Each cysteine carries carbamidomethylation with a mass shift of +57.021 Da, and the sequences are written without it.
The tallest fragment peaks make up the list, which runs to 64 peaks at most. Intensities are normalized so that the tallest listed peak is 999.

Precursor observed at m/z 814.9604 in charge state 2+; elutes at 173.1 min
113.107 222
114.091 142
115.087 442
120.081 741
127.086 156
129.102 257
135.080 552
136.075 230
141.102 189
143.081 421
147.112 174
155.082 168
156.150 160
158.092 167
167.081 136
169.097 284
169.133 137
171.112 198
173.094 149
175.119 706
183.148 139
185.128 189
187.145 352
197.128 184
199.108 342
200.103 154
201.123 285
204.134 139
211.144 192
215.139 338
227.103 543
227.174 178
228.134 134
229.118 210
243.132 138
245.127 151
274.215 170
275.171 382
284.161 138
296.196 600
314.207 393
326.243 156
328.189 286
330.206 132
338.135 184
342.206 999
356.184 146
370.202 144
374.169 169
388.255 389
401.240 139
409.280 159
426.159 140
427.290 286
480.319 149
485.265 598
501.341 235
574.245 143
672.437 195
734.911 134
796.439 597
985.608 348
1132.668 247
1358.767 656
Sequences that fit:
1) AAQPEFAELLALLSR, probability 90%
Formula: C74H121N19O22; Share of listed intensity explained: 30%; Bonds covered: 6 of 14; From protein: AAA+ ATPase domain-containing protein (CHLRE_17g747247v5, A0A2K3CS49); Position in protein: 974-988; Protein's organism: Chlamydomonas reinhardtii; Measured neutral mass: 1627.906 Da; Residues whose order the peaks leave open: P4-E5, A7-L9, L10-S14
Explained peaks:
113.107 222 unknown
114.091 142 unknown
115.087 442 a2
120.081 741 Imm-F
127.086 156 unknown
129.102 257 unknown
135.080 552 unknown
136.075 230 unknown
141.102 189 unknown
143.081 421 b2
147.112 174 unknown
155.082 168 unknown
156.150 160 unknown
158.092 167 y1-17
167.081 136 unknown
169.097 284 unknown
169.133 137 unknown
171.112 198 unknown
173.094 149 unknown
175.119 706 y1
183.148 139 unknown
185.128 189 unknown
187.145 352 unknown
197.128 184 unknown
199.108 342 unknown
200.103 154 unknown
201.123 285 unknown
204.134 139 unknown
211.144 192 unknown
215.139 338 unknown
227.103 543 unknown
227.174 178 unknown
228.134 134 unknown
229.118 210 unknown
243.132 138 unknown
245.127 151 y2-17
274.215 170 unknown
275.171 382 unknown
284.161 138 unknown
296.196 600 internal LLS-18
314.207 393 internal LLS
326.243 156 unknown
328.189 286 unknown
330.206 132 unknown
338.135 184 unknown
342.206 999 unknown
356.184 146 unknown
370.202 144 unknown
374.169 169 internal PEF
388.255 389 unknown
401.240 139 unknown
409.280 159 unknown
426.159 140 unknown
427.290 286 unknown
480.319 149 unknown
485.265 598 unknown
501.341 235 unknown
574.245 143 unknown
672.437 195 y6
734.911 134 y13-18^2
796.439 597 unknown
985.608 348 y9
1132.668 247 y10
1358.767 656 y12

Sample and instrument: The biological source of the sample is Chlamydomonas reinhardtii. The study characterises the ciliary glycocalyx of Chlamydomonas reinhardtii, whose main component is the mucin-like glycoprotein FMG1B, using cryo-EM, cryo-ET and proteomics, and compares wild type with fmg1b and fmg1a-fmg1b mutants. The runs deposited here are in-source CID LC-MS/MS analyses of isolated cilia from the wild-type strain, used to identify N-glycosites of FMG1B. Experimental condition: strain: M32; genotype: wild type; material: isolated cilia. The digestion used trypsin. Mass spectrometer: Q Exactive HF. Fragmentation method: HCD.